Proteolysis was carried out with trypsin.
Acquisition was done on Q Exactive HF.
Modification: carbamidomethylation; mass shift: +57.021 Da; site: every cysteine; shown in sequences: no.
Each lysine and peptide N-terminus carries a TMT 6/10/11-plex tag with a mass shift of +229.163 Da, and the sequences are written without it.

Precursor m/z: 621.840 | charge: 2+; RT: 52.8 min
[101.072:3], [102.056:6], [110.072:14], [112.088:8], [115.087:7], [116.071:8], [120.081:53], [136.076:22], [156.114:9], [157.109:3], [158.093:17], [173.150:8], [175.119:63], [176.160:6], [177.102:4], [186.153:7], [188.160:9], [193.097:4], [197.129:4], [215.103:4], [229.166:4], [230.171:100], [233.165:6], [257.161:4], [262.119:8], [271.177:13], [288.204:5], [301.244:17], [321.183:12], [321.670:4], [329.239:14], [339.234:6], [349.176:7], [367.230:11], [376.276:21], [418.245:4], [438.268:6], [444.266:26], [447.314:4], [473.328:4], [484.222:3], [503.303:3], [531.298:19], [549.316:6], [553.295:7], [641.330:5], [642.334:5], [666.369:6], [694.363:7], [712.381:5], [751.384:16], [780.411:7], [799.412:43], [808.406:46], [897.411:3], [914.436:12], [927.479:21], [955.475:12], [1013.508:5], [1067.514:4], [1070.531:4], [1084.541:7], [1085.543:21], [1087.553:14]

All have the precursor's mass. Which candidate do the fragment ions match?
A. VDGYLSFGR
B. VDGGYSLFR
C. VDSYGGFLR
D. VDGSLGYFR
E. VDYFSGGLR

C. How many b and y ions does each candidate match? 5 for A, 6 for B, 13 for C, 5 for D and 7 for E.

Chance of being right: 99%
Peak identities:
ion	m/z
immonium R-NH3	112.09
immonium F	120.08
immonium Y	136.08
y1-H2O	157.11
y1-NH3	158.09
y1	175.12
cleaved tag	230.17
internal GGF	262.12
y2-NH3	271.18
y2	288.20
a1	301.24
b1	329.24
y3-NH3	418.25
b2	444.27
a3	503.30
b3	531.30
y5	549.32
a4	666.37
b4	694.36
y6	712.38
b5	751.38
a6	780.41
y7	799.41
b6	808.41
y8-NH3	897.41
y8	914.44
a7	927.48
b7	955.48